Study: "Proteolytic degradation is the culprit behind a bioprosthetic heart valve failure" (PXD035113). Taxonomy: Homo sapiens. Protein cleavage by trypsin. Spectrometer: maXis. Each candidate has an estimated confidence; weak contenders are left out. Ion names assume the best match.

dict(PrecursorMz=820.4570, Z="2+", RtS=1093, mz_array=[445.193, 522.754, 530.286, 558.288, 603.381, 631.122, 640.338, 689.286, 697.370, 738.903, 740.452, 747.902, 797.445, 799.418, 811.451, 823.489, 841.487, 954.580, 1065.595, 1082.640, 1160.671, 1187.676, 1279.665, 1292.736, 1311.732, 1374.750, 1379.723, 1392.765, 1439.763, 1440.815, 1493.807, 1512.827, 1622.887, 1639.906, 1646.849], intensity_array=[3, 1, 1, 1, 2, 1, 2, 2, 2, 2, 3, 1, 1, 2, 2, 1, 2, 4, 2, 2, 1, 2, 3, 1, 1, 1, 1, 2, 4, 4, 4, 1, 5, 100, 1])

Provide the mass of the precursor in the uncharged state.
By the relation M = (m/z − 1.00728) × 2, M is 1638.899 Da.

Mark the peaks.
b4 = 445.19, a5 = 530.29, b5 = 558.29, y5 = 603.38, b11++ = 640.34, b13-NH3++ = 738.90, y6 = 740.45, b7 = 799.42, parent-H2O++ = 811.45, y7-H2O = 823.49, y7 = 841.49, y8 = 954.58, y9-NH3 = 1065.60, y9 = 1082.64, b11 = 1279.67, y11-H2O = 1292.74, b12-H2O = 1374.75, b12 = 1392.77, y12 = 1439.76, b13 = 1493.81, parent = 1639.91

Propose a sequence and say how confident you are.
  SLEDLQLTHNKITK (secure)

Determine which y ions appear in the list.
y5, y6, y7, y8, y9 and y12.